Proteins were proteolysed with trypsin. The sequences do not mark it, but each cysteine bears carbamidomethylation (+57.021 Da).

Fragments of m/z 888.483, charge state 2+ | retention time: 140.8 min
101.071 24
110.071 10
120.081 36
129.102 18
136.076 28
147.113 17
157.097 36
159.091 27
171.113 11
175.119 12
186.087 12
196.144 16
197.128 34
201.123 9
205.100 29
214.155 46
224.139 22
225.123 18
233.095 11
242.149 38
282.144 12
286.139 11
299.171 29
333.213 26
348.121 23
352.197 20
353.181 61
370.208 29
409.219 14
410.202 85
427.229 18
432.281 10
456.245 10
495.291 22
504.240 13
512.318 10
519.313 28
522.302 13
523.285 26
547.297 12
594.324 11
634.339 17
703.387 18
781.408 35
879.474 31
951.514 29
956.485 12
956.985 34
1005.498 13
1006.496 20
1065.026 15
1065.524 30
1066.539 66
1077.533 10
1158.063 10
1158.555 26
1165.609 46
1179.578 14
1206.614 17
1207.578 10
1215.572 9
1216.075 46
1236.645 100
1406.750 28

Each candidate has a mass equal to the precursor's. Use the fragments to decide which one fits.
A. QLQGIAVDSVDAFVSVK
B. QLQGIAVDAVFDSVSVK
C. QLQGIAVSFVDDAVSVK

B
The counts of b and y ions that match are 11 for A, 14 for B and 10 for C.

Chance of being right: 99%
Annotated peaks:
147.113: y(1) +K
333.213: y(3) +SV
432.281: y(4) +V
519.313: y(5) +S
634.339: y(6) +D
781.408: y(7) +F
951.514: y(9) +AV
1066.539: y(10) +D
1165.609: y(11) +V
1236.645: y(12) +A
1406.750: y(14) +GI
242.149: b(2) +QL
370.208: b(3) +Q
427.229: b(4) +G
129.102: y(1)-H2O
224.139: b(2)-H2O
225.123: b(2)-NH3
352.197: b(3)-H2O
353.181: b(3)-NH3
409.219: b(4)-H2O
410.202: b(4)-NH3
522.302: b(5)-H2O
523.285: b(5)-NH3
594.324: b(6)-NH3
101.071: a(1)
214.155: a(2)
879.474: parent-H2O^2
171.113: internal GI
186.087: internal QG
286.139: internal AVD
299.171: internal LQG
120.081: Imm-F
Probable co-eluting peptide: TMDWSEPRPEWGLAGNMGVFAGPR/3 at m/z 887.75, with y(1) 175.119, b(2) 233.095, b(3) 348.121, y(5) 547.297, y(7) 703.387, y(10) 1005.498